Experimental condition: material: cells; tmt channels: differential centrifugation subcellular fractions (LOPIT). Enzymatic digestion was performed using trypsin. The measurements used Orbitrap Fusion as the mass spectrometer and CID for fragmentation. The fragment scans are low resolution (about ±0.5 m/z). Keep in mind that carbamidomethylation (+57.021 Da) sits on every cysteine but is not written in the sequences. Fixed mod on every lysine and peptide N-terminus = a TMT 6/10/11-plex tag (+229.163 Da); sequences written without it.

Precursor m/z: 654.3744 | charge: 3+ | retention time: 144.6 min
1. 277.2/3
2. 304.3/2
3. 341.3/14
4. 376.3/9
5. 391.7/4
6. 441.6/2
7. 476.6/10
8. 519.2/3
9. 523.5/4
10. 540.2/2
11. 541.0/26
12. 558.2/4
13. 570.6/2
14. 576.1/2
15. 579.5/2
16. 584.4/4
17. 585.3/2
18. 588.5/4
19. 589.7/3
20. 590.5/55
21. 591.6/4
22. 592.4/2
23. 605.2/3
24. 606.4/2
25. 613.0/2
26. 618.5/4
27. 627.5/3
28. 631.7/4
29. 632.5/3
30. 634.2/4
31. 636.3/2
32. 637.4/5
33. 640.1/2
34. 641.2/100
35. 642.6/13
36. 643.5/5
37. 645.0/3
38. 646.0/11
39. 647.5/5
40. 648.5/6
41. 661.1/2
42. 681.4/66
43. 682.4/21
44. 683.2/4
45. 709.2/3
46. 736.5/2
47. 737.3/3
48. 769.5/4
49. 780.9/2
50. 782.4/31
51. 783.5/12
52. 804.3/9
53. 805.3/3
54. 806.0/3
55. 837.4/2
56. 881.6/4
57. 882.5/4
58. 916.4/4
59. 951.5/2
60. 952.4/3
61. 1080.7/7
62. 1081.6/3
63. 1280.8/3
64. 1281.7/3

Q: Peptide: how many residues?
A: 15 residues in total.

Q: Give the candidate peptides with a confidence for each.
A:
- LSQVFFEVTPPALQR (99%)

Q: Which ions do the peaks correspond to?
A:
641.2	b(9) 2+
681.4	y(6)
590.5	b(8) 2+
782.4	y(7)
541.0	b(7) 2+
682.4	y(6) 13C
341.3	y(6) 2+
783.5	y(7) 13C
476.6	b(6) 2+
804.3	b(5)
1080.7	b(7)
584.4	y(5)
881.6	y(8)
391.7	y(7) 2+
805.3	b(5) 13C
1081.6	b(7) 13C
1280.8	b(9)
579.5	y(10) 2+
951.5	b(6)

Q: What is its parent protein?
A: Vacuolar protein sorting-associated protein 13C (PAPYR_3398, A0ABQ8UUH1), residues 1092 to 1106.

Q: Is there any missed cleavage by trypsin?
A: No missed sites.

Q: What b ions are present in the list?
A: b5, b6, b7, b8 and b9.